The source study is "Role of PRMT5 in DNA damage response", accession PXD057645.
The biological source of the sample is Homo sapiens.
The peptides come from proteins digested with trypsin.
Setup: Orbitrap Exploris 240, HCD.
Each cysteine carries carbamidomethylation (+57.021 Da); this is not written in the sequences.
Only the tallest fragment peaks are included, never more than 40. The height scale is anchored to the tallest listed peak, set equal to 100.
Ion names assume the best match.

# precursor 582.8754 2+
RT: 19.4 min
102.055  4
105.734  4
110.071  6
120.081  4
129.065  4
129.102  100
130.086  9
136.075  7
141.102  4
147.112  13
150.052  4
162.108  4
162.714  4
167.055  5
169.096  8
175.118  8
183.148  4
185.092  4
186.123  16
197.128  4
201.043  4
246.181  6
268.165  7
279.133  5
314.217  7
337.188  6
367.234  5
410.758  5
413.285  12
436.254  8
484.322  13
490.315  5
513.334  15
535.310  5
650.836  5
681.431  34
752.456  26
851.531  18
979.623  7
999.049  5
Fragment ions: y1 +K 147.11, y2 +V 246.18, y5 +PAV 513.33, y7 +PA 681.43, y8 +A 752.46, y9 +V 851.53, y10 +K 979.62, y10(2+) 490.32, b2 +GK 186.12, b3 +K 314.22, b4 +V 413.29, b5 +A 484.32, b9(2+) 410.76, y1-H2O 129.10, y1-NH3 130.09, b2-NH3 169.10, internal VAP 268.17, internal APAP 337.19, internal PAVV 367.23, internal PAPAV 436.25
Rank 1: GKKVAPAPAVVK
P(correct): 0.99
Modifications: none | Precursor error: -2.4 ppm | Share of listed intensity explained: 78% | Backbone bonds with an ion: 8 of 11 | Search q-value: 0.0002 | Organism: Homo sapiens